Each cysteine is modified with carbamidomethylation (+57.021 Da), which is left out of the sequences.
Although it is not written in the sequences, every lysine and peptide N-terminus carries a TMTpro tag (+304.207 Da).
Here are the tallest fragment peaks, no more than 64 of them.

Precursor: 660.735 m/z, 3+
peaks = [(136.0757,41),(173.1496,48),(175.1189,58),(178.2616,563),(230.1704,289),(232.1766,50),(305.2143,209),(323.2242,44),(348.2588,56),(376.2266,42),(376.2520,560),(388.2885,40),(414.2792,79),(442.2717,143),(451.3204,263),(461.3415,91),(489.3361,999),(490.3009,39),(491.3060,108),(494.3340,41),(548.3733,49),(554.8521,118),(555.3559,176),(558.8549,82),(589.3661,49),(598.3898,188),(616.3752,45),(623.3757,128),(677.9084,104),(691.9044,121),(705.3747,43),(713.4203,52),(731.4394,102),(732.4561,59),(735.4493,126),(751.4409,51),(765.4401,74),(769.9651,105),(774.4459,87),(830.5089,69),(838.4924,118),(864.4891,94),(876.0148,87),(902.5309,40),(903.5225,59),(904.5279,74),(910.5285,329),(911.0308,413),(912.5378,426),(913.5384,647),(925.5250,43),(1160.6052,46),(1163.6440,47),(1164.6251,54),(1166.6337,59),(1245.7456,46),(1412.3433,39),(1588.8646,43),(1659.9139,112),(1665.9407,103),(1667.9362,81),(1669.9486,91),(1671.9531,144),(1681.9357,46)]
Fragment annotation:
  451.32 y1
  598.39 y2
  735.45 y3
  864.49 y4
  713.42 y6²⁺
  769.97 y7²⁺
  442.27 b1
  555.36 b2
  494.33 b3²⁺
  558.85 b4²⁺
  1245.75 b5
  623.38 b5²⁺
  691.90 b6²⁺
  765.44 b7²⁺
  414.28 a1
  305.21 tag ion
Sequence: HLKEEHFK
Assignment confidence: 99%
Mods: only the fixed ones
Calculated mass: 1979.1774 Da
Explained intensity: 22%
Protein: 3-oxoacyl-[acyl-carrier-protein] reductase (Cbr4, Q91VT4)
Position in protein: 187-194
Species: Mus musculus
Measured neutral mass: 1979.183 Da
Order not shown by the fragments: none

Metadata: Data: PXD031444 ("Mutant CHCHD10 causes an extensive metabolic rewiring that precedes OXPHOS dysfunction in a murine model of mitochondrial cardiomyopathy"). This one is from Mus musculus. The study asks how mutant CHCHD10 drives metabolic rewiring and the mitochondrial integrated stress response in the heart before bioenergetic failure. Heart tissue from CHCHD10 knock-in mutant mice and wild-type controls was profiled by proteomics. Protein cleavage by trypsin. Instrument used: Orbitrap Fusion Lumos. Fragmentation used: HCD.